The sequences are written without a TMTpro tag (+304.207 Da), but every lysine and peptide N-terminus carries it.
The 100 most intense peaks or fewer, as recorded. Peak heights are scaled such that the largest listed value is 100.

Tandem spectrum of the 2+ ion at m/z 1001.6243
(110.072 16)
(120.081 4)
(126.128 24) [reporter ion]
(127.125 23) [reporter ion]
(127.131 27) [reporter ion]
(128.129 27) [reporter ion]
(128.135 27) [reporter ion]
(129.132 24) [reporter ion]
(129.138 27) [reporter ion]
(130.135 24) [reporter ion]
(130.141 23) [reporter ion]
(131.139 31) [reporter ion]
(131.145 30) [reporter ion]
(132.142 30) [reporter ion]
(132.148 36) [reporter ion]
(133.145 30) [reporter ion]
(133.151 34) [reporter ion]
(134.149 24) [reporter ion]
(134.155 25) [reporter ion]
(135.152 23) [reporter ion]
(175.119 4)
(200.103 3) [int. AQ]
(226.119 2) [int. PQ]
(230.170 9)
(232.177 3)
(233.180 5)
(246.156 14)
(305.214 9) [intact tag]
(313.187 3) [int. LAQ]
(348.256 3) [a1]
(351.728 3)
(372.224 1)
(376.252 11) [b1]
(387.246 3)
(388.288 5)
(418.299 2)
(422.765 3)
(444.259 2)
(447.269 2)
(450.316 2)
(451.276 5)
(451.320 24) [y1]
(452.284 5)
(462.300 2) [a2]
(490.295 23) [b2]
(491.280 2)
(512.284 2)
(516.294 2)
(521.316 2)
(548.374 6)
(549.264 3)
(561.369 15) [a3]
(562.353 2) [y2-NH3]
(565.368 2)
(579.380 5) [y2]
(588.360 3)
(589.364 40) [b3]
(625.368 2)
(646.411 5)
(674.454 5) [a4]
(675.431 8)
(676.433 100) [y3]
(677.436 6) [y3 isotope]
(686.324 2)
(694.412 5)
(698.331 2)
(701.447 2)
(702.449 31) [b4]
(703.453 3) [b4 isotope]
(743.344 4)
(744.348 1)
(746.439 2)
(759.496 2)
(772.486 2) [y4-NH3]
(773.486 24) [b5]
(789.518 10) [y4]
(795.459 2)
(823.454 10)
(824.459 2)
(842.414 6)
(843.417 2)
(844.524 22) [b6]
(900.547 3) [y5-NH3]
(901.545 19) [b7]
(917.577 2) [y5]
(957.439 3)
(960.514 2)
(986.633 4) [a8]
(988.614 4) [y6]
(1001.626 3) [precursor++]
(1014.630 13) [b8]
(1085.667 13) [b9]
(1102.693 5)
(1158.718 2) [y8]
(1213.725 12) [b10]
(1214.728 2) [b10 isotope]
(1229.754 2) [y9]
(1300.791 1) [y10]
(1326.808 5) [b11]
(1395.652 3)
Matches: {"ANVIAAGLAQIPQK": "99%"}
Calculated monoisotopic mass: 2001.2232 Da; Bonds covered: 13 of 13; Protein match: UDP-glucuronosyltransferase (Ugt2b34, Q8K154); Position in protein: 324-337

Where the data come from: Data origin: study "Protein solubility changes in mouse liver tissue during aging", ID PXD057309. Sample source (organism): Mus musculus. Sample conditions: run type: fraction series; material: liver; fraction: 15. Protease: trypsin. Setup: Orbitrap Exploris 480, HCD.